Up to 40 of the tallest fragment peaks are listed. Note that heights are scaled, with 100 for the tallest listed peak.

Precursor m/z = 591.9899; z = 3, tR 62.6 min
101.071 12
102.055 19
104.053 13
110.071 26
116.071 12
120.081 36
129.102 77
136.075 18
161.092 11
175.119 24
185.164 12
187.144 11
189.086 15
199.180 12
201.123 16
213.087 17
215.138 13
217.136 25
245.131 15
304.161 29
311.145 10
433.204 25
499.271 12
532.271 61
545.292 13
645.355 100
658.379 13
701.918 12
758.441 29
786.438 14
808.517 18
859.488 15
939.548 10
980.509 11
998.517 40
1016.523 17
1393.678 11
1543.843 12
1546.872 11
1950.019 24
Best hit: STEKVLQETILVEER (0.99)
Modified residues: none
Elemental formula: C76H132N20O28
Calculated monoisotopic mass: 1772.9520 Da
Mass error: -2.3 ppm
Share of listed intensity explained: 53%
Cleavages seen: 11 of 14
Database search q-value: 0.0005
Source protein: Band 4.1-like protein 3 (Epb41l3, Q9WV92)
Organism: Mus musculus
Observed mass: 1772.948 Da
Order taken from the database: S1-T2, E3-V5
Fragment matches:
  175.119 y1
  304.161 y2
  433.204 y3
  532.271 y4
  645.355 y5
  758.441 y6
  859.488 y7
  189.086 b2
  545.292 b5
  658.379 b6
  786.438 b7
  1016.523 b9
  998.517 b9-H2O
  161.092 a2
  187.144 int. TI-CO
  215.138 int. TI
  101.071 Q immonium
  102.055 E immonium

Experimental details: Taxonomy: Mus musculus. No enzymatic digestion preceded the measurement of these peptides. Source instrument: Q Exactive.